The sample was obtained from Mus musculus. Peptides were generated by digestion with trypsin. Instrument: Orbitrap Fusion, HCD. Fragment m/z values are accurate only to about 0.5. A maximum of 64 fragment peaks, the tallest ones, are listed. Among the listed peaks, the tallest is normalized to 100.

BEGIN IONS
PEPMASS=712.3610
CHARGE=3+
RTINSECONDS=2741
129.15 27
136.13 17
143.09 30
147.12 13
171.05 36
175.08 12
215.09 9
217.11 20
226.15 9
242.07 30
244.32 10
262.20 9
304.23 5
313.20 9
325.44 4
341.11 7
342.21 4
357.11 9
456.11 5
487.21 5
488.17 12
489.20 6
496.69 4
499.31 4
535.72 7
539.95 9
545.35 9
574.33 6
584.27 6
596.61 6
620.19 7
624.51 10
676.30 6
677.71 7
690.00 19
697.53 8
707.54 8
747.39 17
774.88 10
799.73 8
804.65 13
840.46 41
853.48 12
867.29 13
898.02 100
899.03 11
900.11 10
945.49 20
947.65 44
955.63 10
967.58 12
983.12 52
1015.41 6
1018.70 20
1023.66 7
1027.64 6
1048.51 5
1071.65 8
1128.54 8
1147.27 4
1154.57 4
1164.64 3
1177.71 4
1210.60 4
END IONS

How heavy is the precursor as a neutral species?
2134.061 Da, found by subtracting 1.00728 from the m/z and multiplying the difference by 3.

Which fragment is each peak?
136.13 (imm(Y)) | 143.09 (a2) | 171.05 (b2) | 175.08 (y1) | 242.07 (b3) | 313.20 (a4) | 341.11 (b4) | 456.11 (b5) | 539.95 (y9++) | 690.00 (y12++) | 747.39 (y13++) | 840.46 (y15++) | 898.02 (y16++) | 947.65 (y17++) | 983.12 (y18++) | 1018.70 (y19++) | 1128.54 (b12)

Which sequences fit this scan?
VAAVDADDGENARLTYSIVR (0.99)

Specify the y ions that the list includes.
y1, y9, y12, y13, y15, y16, y17, y18 and y19.

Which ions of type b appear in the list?
b2, b3, b4, b5 and b12.